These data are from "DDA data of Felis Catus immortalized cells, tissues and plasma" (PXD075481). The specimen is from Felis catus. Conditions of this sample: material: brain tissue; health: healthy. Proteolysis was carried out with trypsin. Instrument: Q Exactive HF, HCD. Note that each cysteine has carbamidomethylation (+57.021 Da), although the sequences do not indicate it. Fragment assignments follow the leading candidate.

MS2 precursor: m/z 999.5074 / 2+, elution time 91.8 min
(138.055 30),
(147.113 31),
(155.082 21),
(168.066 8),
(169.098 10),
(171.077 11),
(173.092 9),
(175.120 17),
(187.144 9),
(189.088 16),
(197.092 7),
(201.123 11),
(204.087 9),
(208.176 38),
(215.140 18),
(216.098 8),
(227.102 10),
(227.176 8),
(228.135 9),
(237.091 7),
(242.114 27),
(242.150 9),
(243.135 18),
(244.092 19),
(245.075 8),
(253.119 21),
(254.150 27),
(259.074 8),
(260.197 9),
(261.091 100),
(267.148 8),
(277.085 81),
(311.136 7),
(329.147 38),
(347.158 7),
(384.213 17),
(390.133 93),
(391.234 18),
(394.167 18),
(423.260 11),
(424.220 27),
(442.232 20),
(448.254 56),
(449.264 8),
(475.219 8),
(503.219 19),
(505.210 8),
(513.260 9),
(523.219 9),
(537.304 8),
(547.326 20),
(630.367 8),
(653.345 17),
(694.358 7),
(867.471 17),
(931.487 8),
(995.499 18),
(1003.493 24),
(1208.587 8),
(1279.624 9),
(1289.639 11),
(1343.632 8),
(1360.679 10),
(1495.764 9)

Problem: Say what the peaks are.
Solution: y1 +K = 147.113; y2 +L = 260.197; y3 +Y = 423.260; y5 +TE = 653.345; y7 +TL = 867.471; y13 = 1495.764; b2 +(+42.01)-AM(+15.99) = 261.091; b3 +E = 390.133; b4 +L = 503.219; b2-CH4SO = 197.092; a4 = 475.219

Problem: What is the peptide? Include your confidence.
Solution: (+42.01)-AM(+15.99)ELSDANLQTLTEYLK [probable]
Probable co-eluting peptide: STASLLATQESDVM(+15.99)VGPFK (2+), giving b2 = 189.088; b4 = 347.158; y3 = 391.234; y4 = 448.254; y5 = 547.326; y6 = 694.358